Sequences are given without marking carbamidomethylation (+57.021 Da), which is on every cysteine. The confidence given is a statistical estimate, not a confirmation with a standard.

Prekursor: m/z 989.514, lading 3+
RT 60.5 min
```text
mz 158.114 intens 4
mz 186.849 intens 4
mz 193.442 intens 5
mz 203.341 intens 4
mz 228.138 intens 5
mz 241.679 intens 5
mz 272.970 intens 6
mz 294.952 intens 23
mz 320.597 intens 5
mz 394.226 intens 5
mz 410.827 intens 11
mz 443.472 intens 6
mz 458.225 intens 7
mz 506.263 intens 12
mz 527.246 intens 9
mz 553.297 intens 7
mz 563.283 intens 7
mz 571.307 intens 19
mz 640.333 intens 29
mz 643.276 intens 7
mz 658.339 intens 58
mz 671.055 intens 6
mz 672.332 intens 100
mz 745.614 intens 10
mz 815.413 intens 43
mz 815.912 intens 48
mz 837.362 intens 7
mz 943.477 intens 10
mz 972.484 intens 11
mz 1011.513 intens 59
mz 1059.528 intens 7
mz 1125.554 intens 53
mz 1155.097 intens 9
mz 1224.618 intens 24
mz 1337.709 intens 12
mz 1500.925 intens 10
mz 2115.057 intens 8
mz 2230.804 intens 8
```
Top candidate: ETGGLLSPSTPFGASNLLVNPLEPQNADK (0.90)
Chemical formula: C130H208N34O45
Theoretical neutral mass: 2965.5033 Da
Explained intensity: 61%
Protein's organism: Homo sapiens
Measured neutral mass: 2965.520 Da
Order taken from the database: E1-L5, P8-T10, P11-L17, P21-E23, P24-K29
Identified fragments:
672.332: y6
1011.513: y9
506.263: y9²⁺
1125.554: y10
563.283: y10²⁺
1224.618: y11
1337.709: y12
1155.097: y22²⁺
458.225: b5
571.307: b6
658.339: b7
943.477: b10
553.297: b6-H2O
640.333: b7-H2O

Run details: Material from Homo sapiens was analysed. Digested with trypsin. Fragmentation technique: HCD.